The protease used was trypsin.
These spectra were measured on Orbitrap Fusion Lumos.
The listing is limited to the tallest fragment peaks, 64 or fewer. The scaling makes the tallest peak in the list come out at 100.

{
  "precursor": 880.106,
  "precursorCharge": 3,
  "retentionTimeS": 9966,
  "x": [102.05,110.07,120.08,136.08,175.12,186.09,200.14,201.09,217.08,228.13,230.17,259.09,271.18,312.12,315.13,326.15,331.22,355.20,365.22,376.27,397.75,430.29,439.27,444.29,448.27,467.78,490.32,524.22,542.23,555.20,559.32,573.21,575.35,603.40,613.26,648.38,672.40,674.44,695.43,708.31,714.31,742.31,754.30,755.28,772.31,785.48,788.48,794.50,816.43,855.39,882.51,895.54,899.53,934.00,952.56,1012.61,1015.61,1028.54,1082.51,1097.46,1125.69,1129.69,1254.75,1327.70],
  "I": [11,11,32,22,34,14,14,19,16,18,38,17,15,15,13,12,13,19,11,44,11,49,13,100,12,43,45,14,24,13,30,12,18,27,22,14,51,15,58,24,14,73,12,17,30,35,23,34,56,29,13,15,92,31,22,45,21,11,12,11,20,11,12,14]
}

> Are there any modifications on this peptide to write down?
No, none.

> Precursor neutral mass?
Result 2637.296 Da; calc: (m/z − 1.00728) × 3.

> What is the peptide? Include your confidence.
EEANEQAPPMSEAELINLIDGVLR (very strong, 99%)

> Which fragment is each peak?
- 444.29: y4
- 899.53: y8
- 672.40: y6
- 1012.61: y9
- 785.48: y7
- 175.12: y1
- 934.00: y17++
- 772.31: b7
- 559.32: y5
- 542.23: int(PPMSE)
- 613.26: int(PPMSEA)
- 1125.69: y10
- 755.28: b7-NH3
- 259.09: b2
- 312.12: b3-H2O
- 271.18: y2-NH3
- 882.51: y8-NH3
- 555.20: b5-H2O
- 315.13: int(EAN)
- 573.21: b5
- 754.30: b7-H2O
- 326.15: int(PPM)
- 1254.75: y11
- 102.05: a1
- 1097.46: b10

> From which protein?
Multiple coagulation factor deficiency 2, ER cargo receptor complex subunit (A0ABI7X503), residues 105 to 128; it is shared, with other genes numbering 1.

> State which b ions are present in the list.
b2, b5, b7 and b10.

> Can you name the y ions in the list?
y1, y4, y5, y6, y7, y8, y9, y10, y11 and y17.

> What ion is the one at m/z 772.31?
m/z: 772.31 | Ion: b7 | Description: the first 7 residues (EEANEQA), charge 1+